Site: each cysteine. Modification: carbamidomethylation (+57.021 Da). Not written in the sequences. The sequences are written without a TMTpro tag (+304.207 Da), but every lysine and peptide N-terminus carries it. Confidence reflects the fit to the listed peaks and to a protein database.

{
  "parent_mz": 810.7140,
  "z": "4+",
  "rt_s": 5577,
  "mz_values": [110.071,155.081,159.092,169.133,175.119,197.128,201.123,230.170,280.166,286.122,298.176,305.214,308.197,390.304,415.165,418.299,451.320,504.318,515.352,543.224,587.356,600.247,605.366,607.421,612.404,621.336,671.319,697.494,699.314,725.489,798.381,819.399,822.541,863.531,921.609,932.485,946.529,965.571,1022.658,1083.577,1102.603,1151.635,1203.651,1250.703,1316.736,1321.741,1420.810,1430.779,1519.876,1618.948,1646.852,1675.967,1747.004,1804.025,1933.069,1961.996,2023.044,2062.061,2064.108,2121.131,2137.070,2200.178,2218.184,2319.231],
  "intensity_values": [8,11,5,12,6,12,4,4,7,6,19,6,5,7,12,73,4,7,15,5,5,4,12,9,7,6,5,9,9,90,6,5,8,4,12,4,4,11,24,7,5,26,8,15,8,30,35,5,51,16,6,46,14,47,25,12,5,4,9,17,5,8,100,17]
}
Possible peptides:
* LPPLPVTPGMEGAGVVVAVGEGVSDRK (prob. 99%)
Mods: only the fixed ones | Chemical formula: C132[13C]14H245N33[15N]4O42S | Calculated monoisotopic mass: 3238.8245 Da | Bond coverage: 22 of 26 | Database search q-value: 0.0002 | Source protein: Synaptic vesicle membrane protein VAT-1 homolog (Vat1, Q3MIE4) | Species: Rattus norvegicus | Residues whose order the peaks leave open: G20-E21, G22-D25
Fragment annotation: 451.32 y1, 607.42 y2, 965.57 y6, 1151.64 y8, 1250.70 y9, 1321.74 y10, 1420.81 y11, 1519.88 y12, 1618.95 y13, 1675.97 y14, 1747.00 y15, 1804.03 y16, 1933.07 y17, 2064.11 y18, 2121.13 y19, 2218.18 y20, 2319.23 y21, 418.30 b1, 515.35 b2, 612.40 b3, 725.49 b4, 822.54 b5, 921.61 b6, 1022.66 b7, 2200.18 y20-18, 390.30 a1, 697.49 a4, 155.08 int. PG, 169.13 int. PV-28, 197.13 int. PV, 201.12 int. VT, 280.17 int. PVT-18, 286.12 int. PGM, 298.18 int. PVT, 308.20 int. PPL, 415.17 int. PGME, 504.32 int. PPLPV, 543.22 int. PGMEGA, 605.37 int. PPLPVT, 305.21 intact tag

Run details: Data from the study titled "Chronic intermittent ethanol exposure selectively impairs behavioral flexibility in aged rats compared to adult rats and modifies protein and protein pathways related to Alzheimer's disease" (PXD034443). The origin of the sample is Rattus norvegicus. The sample: material: hippocampus; time: young adult (8 weeks old at start); tmt mix: ethanol gavage and water gavage rats; fraction: 10. The proteins had been digested by trypsin. Instrument | Q Exactive HF.